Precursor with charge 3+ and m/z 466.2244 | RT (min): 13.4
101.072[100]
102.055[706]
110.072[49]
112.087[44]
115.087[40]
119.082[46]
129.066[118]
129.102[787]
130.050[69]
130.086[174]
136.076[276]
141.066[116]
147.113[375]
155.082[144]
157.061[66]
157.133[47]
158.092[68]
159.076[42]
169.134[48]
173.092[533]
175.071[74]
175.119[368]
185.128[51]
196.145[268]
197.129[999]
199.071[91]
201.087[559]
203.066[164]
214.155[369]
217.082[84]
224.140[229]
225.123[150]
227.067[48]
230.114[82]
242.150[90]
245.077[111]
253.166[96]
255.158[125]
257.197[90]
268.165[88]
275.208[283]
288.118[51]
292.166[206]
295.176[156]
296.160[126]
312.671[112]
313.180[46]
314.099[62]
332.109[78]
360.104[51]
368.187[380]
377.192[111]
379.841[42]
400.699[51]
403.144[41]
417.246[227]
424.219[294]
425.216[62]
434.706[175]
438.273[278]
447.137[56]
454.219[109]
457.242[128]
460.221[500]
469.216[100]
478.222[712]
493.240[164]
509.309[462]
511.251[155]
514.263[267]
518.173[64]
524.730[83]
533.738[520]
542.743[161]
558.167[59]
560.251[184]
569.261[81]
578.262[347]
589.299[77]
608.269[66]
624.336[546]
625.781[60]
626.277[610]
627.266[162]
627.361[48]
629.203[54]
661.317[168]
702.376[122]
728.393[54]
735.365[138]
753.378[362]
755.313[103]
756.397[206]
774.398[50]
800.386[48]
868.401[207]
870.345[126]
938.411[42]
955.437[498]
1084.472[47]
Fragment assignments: 147.113 (y1 +K), 275.208 (y2 +K), 438.273 (y3 +Y), 509.309 (y4 +A), 255.158 (y4²⁺), 624.336 (y5 +D), 312.671 (y5²⁺), 753.378 (y6 +E), 377.192 (y6²⁺), 868.401 (y7 +D), 434.706 (y7²⁺), 955.437 (y8 +S), 478.222 (y8²⁺), 1084.472 (y9 +E), 542.743 (y9²⁺), 578.262 (y10²⁺ +A), 242.150 (b2 +QL), 625.781 (b11²⁺), 129.102 (y1-H2O), 130.086 (y1-NH3), 257.197 (y2-H2O), 735.365 (y6-H2O), 368.187 (y6-H2O²⁺), 938.411 (y8-NH3), 469.216 (y8-H2O²⁺), 533.738 (y9-H2O²⁺), 569.261 (y10-H2O²⁺), 224.140 (b2-H2O), 225.123 (b2-NH3), 295.176 (b3-H2O), 296.160 (b3-NH3), 424.219 (b4-H2O), 511.251 (b5-H2O), 626.277 (b6-H2O), 627.266 (b6-NH3), 755.313 (b7-H2O), 870.345 (b8-H2O), 101.072 (a1), 214.155 (a2), 460.221 (p-H2O³⁺), 157.133 (int. LA-CO), 173.092 (int. AE-CO), 175.071 (int. SD-CO), 185.128 (int. LA), 199.071 (int. ES-H2O), 201.087 (int. AE), 203.066 (int. SD), 217.082 (int. ES), 227.067 (int. DE-H2O), 245.077 (int. DE), 288.118 (int. AES), 292.166 (int. YK), 314.099 (int. ESD-H2O), 332.109 (int. ESD), 360.104 (int. DED), 403.144 (int. AESD), 447.137 (int. SDED), 102.055 (immonium E), 136.076 (immonium Y)
Proposed sequence: QLAESDEDAYKK
Confidence: confident, 99%
Also possible: none
Modified residues: none
Formula: C59H93N15O24
Intensity explained: 73%
Cleavages seen: 10 of 11
From protein: Large ribosomal subunit protein uL18 (NEZAVI_LOCUS10697, A0A9P0HGZ5)
Protein's organism: Nezara viridula
Measured neutral mass: 1395.651 Da
Residues the ladder does not order: Q1-L2

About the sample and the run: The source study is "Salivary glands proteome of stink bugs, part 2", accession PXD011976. This sample is of Nezara viridula origin. Peptides were generated by digestion with trypsin. Mass spectrometer used: Q Exactive Plus.